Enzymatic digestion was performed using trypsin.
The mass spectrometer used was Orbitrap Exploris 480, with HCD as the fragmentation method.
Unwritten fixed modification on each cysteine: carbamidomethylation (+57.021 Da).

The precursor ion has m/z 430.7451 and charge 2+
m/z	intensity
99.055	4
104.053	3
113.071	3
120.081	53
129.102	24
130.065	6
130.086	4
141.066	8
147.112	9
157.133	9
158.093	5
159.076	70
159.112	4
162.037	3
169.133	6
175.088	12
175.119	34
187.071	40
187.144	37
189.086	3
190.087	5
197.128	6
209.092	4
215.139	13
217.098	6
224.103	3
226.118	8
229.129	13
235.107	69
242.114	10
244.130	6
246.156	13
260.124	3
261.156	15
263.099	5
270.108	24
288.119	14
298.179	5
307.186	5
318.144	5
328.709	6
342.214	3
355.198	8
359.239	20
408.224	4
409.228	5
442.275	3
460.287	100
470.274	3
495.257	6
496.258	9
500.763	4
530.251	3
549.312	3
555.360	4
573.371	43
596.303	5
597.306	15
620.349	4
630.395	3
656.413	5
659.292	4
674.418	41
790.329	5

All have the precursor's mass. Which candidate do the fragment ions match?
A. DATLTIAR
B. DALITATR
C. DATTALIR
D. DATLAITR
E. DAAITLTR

A

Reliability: very high
Peak labels: {"y1": 175.119, "y2": 246.156, "y3": 359.239, "y4": 460.287, "y5": 573.371, "y6": 674.418, "b2": 187.071, "b3": 288.119, "y1-NH3": 158.093, "y2-NH3": 229.129, "y3-NH3": 342.214, "y4-H2O": 442.275, "y5-H2O": 555.360, "y6-H2O": 656.413, "y6-H2O++": 328.709, "b3-H2O": 270.108, "a2": 159.076, "a3": 260.124, "internal TL-CO": 187.144, "internal TL-H2O": 197.128, "internal TL": 215.139}